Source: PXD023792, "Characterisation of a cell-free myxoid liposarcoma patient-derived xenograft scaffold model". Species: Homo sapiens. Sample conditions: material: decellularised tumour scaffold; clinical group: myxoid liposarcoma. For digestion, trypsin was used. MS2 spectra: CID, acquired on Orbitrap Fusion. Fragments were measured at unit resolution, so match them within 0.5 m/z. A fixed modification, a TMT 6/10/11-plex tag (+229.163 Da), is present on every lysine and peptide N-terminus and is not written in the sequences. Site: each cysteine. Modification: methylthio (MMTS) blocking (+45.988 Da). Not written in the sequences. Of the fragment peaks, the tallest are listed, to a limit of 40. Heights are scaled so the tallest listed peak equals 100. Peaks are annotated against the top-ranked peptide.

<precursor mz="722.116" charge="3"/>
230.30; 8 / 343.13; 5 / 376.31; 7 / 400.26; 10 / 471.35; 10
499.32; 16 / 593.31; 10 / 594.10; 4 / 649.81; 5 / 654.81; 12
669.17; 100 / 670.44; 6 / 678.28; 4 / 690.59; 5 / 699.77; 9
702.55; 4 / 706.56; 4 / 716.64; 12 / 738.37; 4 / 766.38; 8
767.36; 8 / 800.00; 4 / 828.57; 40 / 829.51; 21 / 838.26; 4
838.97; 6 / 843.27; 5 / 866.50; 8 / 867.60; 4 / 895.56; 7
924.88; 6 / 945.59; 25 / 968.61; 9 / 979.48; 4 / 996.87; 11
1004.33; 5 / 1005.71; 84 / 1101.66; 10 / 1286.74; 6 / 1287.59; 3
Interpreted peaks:
ion	m/z
y1+	376.31
y2-H2O+	471.35
y6++	593.31
b8++	669.17
y8-H2O++	690.59
y8++	699.77
y5+	828.57
y5+ 13C	829.51
y11++	843.27
b6+	866.50
b6+ 13C	867.60
y12++	924.88
b7+	979.48
Sequence: SYSSIVLKPQNIK (confidence 0.99)
From protein: Extracellular matrix protein 2 (ECM2, O94769)
Location: 687-699
Observed mass: 2163.326 Da
Order not shown by the fragments: S3-I5, P9-I12